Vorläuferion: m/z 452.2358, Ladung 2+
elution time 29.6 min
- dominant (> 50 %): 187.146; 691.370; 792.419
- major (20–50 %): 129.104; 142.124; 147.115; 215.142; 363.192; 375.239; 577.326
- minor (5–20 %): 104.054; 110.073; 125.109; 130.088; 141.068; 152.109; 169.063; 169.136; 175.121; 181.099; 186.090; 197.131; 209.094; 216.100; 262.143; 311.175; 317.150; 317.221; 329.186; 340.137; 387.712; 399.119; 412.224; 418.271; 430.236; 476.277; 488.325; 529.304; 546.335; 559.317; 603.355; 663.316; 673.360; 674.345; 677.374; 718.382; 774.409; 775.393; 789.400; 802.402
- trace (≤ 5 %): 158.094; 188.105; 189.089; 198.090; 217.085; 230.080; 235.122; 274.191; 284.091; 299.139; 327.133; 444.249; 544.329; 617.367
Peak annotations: 175.12 = y1; 274.19 = y2; 375.24 = y3; 488.33 = y4; 603.36 = y5; 718.38 = y6; 186.09 = b2; 169.06 = b2-NH3; 284.09 = b3-NH3; 399.12 = b4-NH3; 158.09 = a2
Top hit: ANDDITVR [90%]
Modified residues: none | Theoretical neutral mass: 902.4458 Da | Backbone bonds with an ion: 6 of 7 | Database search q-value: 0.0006

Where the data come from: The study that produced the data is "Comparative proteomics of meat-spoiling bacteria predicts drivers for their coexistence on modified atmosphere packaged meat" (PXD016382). The sample: material: bacterial cells; medium: meat simulation medium; time: exponential growth phase. Enzymatic digestion was performed using trypsin. MS2 spectra: HCD, acquired on Q Exactive HF-X.